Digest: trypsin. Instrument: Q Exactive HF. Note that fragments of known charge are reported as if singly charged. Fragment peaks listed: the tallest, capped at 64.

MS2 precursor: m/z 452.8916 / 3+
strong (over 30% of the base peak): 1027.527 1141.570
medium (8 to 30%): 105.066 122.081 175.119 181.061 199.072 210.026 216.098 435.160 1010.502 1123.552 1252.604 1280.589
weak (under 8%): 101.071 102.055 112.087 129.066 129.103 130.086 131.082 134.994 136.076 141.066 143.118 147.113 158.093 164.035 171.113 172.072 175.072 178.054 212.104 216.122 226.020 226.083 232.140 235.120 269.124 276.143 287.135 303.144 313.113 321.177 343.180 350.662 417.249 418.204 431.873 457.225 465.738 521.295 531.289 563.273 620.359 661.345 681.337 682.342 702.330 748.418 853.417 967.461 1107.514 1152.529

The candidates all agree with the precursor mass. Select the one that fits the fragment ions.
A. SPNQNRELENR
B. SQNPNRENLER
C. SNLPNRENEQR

The peptide is SQNPNRENLER (B). Ion matches (b and y): 4 for A, 7 for B and 1 for C.

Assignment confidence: near certain, 99%
Matched peaks:
175.12: y1+
417.25: y3+
531.29: y4+
465.74: y7++
1027.53: y8+
343.18: y8+++
1141.57: y9+
216.10: b2+
158.09: y1-NH3+
287.14: y2-NH3+
457.23: y7-NH3++
1010.50: y8-NH3+
1123.55: y9-H2O+
1252.60: y10-NH3+
199.07: b2-NH3+
313.11: b3-NH3+
212.10: int. NP
101.07: imm. Q
102.06: imm. E
112.09: imm. R-NH3